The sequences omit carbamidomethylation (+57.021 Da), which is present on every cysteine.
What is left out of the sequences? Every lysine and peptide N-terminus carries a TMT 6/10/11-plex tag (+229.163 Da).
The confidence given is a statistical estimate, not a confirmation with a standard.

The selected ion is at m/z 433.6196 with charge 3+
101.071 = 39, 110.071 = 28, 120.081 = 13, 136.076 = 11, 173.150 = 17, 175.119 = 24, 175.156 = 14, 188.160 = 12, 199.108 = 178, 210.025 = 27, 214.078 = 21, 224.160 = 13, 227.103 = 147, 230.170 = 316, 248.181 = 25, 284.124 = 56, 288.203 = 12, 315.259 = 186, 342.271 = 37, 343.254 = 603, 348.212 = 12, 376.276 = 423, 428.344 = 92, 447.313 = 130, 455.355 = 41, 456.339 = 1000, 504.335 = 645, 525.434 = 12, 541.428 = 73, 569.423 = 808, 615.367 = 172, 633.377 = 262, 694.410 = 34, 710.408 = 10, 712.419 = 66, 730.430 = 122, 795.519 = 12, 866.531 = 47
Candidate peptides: {"IILPEGAK": "99%"}
Elemental formula: C55[13C]8H109N11[15N]2O15; Bond coverage: 7 of 7; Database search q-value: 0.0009; Protein: Dolichyl-diphosphooligosaccharide--protein glycosyltransferase subunit 1 (RPN1, P04843); Position in protein: 372-379; Order not fixed by the main ion series: none
Explained peaks: 199.108 is PE-CO internal, 224.160 is y2 2+, 227.103 is PE internal, 230.170 is cleaved tag, 284.124 is PEG internal, 315.259 is a1, 343.254 is b1, 376.276 is y1, 428.344 is a2, 447.313 is y2, 456.339 is b2, 504.335 is y3, 541.428 is a3, 569.423 is b3, 615.367 is y4-H2O, 633.377 is y4, 712.419 is y5-H2O, 730.430 is y5, 795.519 is b5

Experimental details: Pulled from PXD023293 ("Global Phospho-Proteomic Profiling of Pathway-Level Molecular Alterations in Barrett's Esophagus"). Source species: Homo sapiens. Sample details: material: esophageal biopsy; multiplexed: Barrett's esophagus, paired adjacent normal and non-Barrett's control biopsies. Proteolysis was carried out with trypsin. Data were collected on Q Exactive HF-X. Fragment peaks have been charge-reduced to 1+ wherever their charge could be determined.